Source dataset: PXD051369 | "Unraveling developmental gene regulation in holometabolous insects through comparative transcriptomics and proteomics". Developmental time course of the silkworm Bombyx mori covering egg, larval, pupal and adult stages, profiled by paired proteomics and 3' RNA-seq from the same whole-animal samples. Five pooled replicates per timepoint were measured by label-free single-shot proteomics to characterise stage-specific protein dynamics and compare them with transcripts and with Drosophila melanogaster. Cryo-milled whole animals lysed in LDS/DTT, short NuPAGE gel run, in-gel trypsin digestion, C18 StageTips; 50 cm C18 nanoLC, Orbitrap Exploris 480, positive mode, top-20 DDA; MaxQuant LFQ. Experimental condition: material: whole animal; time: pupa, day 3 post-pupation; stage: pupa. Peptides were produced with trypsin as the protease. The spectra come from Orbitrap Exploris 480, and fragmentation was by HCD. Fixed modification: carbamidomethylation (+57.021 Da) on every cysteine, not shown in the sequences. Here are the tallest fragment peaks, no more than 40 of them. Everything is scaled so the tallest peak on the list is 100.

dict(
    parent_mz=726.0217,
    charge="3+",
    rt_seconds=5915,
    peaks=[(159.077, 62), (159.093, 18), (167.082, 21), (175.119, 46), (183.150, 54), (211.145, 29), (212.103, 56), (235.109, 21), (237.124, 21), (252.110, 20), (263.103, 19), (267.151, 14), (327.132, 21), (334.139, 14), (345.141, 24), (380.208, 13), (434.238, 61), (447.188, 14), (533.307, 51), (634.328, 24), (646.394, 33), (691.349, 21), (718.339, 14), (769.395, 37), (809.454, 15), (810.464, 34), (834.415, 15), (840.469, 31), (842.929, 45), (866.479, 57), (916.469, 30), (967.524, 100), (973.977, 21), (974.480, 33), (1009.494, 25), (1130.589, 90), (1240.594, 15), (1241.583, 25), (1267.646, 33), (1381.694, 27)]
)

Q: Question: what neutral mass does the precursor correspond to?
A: Taking the proton mass 1.00728 off the m/z and then multiplying by 3 gives 2175.043 Da.

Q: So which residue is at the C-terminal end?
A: Arginine, i.e. R.

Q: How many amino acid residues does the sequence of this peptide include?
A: 20 residues long.

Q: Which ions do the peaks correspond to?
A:
ion	m/z
b2	159.077
y1	175.119
b3-H2O	212.103
int. DF-CO	235.109
int. NH	252.110
int. DF	263.103
b4-H2O	327.132
int. ADF	334.139
b4	345.141
y4	434.238
y5	533.307
y11 2+	634.328
y6	646.394
y12 2+	691.349
y14 2+	769.395
y7	809.454
y15-NH3 2+	834.415
y15 2+	842.929
y8	866.479
y16 2+	916.469
y9	967.524
y17 2+	973.977
y17 2+ M+1	974.480
y18 2+	1009.494
y10	1130.589
y11	1267.646
y12	1381.694

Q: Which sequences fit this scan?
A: GTADFFGVNHYTGYLVSATR (prob. 0.99)

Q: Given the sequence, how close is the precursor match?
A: Theoretical m/z 726.0201; mass error +2.2 ppm.

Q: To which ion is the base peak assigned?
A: Assignment for m/z 967.524: y9, i.e. the last 9 residues (TGYLVSATR), charge 1+.

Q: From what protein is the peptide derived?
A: Cytosolic beta-glucosidase (A0A8R2GBU8), residues 315 to 334.

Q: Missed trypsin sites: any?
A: It has none.